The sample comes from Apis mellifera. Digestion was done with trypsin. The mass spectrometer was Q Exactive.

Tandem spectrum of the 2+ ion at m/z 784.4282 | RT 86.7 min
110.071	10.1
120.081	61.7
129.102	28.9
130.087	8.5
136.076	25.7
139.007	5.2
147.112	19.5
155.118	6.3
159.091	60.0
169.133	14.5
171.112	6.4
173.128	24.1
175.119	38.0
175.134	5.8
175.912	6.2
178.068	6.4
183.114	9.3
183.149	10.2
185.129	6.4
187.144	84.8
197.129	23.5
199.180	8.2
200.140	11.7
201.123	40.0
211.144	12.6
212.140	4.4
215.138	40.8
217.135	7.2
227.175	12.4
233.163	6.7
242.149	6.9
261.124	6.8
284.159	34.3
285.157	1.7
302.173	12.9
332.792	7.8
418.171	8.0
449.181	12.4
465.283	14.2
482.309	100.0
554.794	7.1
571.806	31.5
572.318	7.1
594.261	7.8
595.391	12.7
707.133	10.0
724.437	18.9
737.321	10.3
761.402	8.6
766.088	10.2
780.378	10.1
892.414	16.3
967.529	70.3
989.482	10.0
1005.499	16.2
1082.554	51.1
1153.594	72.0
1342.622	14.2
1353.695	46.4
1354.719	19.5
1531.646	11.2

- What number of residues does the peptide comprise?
  Number of residues: 14.

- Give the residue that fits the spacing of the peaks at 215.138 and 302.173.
  Spacing 87.035 -> serine (S), residue mass 87.032.

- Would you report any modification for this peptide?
  Nope.

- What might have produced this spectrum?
  TISIADGWELPPLR (99%)

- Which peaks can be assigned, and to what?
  {"immonium W": 159.091, "int. IS-CO": 173.128, "y1": 175.119, "int. IS-H2O": 183.114, "int. LP-CO": 183.149, "int. IA": 185.129, "a2": 187.144, "b2-H2O": 197.129, "int. IS": 201.123, "int. LP": 211.144, "b2": 215.138, "b3-H2O": 284.159, "b3": 302.173, "y4-NH3": 465.283, "y4": 482.309, "y5": 595.391, "y6": 724.437, "y8": 967.529, "y9": 1082.554, "y10": 1153.594, "y12": 1353.695}

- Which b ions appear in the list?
  b2 and b3.

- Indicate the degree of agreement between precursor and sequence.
  Theory gives m/z 784.4276; the error is then +0.8 ppm.

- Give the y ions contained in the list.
  y1, y4, y5, y6, y8, y9, y10 and y12.